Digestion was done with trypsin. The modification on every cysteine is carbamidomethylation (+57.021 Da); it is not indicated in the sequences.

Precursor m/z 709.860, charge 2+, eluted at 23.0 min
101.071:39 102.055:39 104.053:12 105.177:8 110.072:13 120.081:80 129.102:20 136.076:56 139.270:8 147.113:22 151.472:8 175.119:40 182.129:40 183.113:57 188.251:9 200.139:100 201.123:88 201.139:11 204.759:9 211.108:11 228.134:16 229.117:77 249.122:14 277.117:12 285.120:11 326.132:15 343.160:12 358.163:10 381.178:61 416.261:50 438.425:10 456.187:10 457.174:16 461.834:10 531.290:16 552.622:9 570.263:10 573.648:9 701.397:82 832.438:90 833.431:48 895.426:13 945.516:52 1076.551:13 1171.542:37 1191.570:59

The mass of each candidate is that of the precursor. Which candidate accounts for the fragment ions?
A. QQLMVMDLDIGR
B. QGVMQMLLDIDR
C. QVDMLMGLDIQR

Chosen: C (QVDMLMGLDIQR). Per candidate, the matched b and y ions number 1 for A, 1 for B and 10 for C.

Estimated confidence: 99%
Peak labels: 101.071 [a1], 104.053 [imm(M)], 175.119 [y1], 200.139 [a2], 201.123 [LD-CO internal], 201.139 [a2 isotope], 211.108 [b2-NH3], 228.134 [b2], 229.117 [LD internal], 326.132 [b3-NH3], 343.160 [b3], 416.261 [y3], 456.187 [b4-H2O], 457.174 [b4-NH3], 531.290 [y4], 570.263 [b5-NH3], 701.397 [y6], 832.438 [y7], 833.431 [y7 isotope], 945.516 [y8], 1076.551 [y9], 1191.570 [y10]